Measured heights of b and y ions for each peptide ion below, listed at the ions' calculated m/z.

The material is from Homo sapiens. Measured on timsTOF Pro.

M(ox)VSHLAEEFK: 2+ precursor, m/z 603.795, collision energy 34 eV
584.286=999 (b5)
471.202=841 (b4)
423.224=755 (y3)
960.479=747 (y8)
913.408=739 (b8)
784.366=653 (b7)
623.304=606 (y5)
1059.547=598 (y9)
873.446=417 (y7)
736.388=370 (y6)

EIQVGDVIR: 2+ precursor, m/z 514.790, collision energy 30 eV
786.447=999 (y7)
658.388=797 (y6)
387.271=583 (y3)
288.203=514 (y2)
899.531=398 (y8)
559.320=293 (y5)
502.298=283 (y4)

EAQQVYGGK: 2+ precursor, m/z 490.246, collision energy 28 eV
651.346=999 (y6)
424.219=492 (y4)
261.156=298 (y3)
779.405=212 (y7)
523.287=160 (y5)

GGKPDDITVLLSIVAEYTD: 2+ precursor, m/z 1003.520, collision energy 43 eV
1123.588=999 (y10)
883.452=964 (b9)
897.420=928 (y8)
697.304=752 (y6)
598.235=646 (y5)
996.536=529 (b10)
1479.842=529 (b15)
683.336=435 (b7)

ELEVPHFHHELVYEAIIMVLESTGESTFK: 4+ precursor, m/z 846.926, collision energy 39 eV
856.405=999 (y8)
972.486=993 (b16^2)
815.904=719 (b13^2)
985.447=703 (y9)
915.944=670 (b15^2)
880.426=654 (b14^2)
668.325=542 (y6)
684.838=486 (b11^2)
769.373=424 (y7)
549.769=421 (y10^2)
372.177=414 (b3)
664.824=411 (y12^2)
721.366=408 (y13^2)
1094.548=391 (b18^2)
1098.531=381 (y10)
294.181=371 (y2)
471.245=355 (b4)
1065.556=339 (y19^2)
1197.600=322 (y11)
1144.083=312 (b19^2)
628.296=306 (b10^2)
1029.028=302 (b17^2)
611.304=299 (y5)
734.373=286 (b12^2)
482.261=283 (y4)
1126.543=270 (b9)
959.479=266 (y17^2)
568.298=250 (b5)
852.425=210 (b7)
395.229=181 (y3)
1328.640=164 (y12)
1198.606=145 (y21^2)
989.484=135 (b8)
1340.670=122 (y23^2)
1467.738=99 (b12)
1200.625=76 (b20^2)
1368.670=30 (b11)

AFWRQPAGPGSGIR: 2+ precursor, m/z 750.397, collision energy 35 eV
714.389=999 (y8)
489.278=681 (y5)
586.331=619 (y6)
786.405=495 (b6)
914.463=433 (b8)
689.352=398 (b5)

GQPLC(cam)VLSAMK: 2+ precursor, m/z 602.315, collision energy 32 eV
1018.542=999 (y9)
648.375=893 (y6)
549.307=557 (y5)
921.490=557 (y8)
808.406=547 (y7)